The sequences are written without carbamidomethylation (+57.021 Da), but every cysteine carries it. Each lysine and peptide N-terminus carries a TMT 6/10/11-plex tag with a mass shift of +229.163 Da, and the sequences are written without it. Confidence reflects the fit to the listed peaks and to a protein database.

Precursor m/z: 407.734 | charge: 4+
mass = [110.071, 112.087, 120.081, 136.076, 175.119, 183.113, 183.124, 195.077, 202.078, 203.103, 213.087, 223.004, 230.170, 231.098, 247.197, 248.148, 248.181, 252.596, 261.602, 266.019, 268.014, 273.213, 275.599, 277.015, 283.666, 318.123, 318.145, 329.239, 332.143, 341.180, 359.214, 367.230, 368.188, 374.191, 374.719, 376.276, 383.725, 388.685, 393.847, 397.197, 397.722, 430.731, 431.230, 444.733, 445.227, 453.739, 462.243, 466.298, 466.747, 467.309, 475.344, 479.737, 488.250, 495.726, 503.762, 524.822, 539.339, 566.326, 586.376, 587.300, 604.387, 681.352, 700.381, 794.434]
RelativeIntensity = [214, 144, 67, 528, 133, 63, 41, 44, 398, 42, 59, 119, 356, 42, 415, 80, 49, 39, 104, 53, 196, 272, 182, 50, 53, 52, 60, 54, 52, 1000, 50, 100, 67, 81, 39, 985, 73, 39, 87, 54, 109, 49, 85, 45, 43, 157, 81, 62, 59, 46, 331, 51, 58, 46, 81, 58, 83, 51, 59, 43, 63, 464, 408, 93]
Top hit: HAGADLETEVK - 90%
Modified residues: only the fixed ones
Elemental formula: C65[13C]8H120N16[15N]2O23
Monoisotopic mass: 1626.8983 Da
Matched intensity: 47%
Backbone bonds with an ion: 9 of 10
Observed mass: 1626.907 Da
Stretches of unproven order: A2-G3
Fragment matches:
341.180	b5^2
376.276	y1
681.352	b5
230.170	cleaved tag
475.344	y2
110.071	immonium H
397.722	b6^2
367.230	b1
794.434	b6
462.243	b7^2
503.762	b8-H2O^2
248.148	b3^2
604.387	y3
213.087	int ET-H2O
586.376	y3-H2O
283.666	b4^2
566.326	b4
203.103	int ET-CO
231.098	int ET

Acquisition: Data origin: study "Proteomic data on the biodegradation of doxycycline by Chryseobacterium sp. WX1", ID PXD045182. Species: Chryseobacterium sp. P567. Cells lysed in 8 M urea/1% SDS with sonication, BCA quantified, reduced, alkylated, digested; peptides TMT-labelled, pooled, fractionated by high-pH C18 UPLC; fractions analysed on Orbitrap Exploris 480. The sample: strain: WX1; material: cells; time: 24 h; medium: doxycycline degradation medium. The digest was prepared with trypsin. Recorded with HCD fragmentation (instrument: Orbitrap Exploris 480).